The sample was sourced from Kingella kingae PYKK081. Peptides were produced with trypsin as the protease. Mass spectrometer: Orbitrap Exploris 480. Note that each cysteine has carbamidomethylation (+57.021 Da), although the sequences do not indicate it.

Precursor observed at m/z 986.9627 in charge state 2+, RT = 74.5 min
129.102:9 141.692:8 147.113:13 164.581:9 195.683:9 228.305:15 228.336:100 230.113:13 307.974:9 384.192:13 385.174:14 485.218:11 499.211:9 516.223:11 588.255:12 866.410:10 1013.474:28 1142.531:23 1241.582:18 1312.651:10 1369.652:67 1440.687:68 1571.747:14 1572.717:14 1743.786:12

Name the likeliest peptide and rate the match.
QTTAMAGAVEFNNYVNSR
Posterior probability: 0.99

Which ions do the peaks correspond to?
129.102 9 unknown
141.692 8 unknown
147.113 13 unknown
164.581 9 unknown
195.683 9 unknown
228.305 15 unknown
228.336 100 unknown
230.113 13 b2
307.974 9 unknown
384.192 13 b4-H2O
385.174 14 b4-NH3
485.218 11 unknown
499.211 9 unknown
516.223 11 unknown
588.255 12 unknown
866.410 10 y7
1013.474 28 y8
1142.531 23 y9
1241.582 18 y10
1312.651 10 y11
1369.652 67 y12
1440.687 68 y13
1571.747 14 y14
1572.717 14 unknown
1743.786 12 y16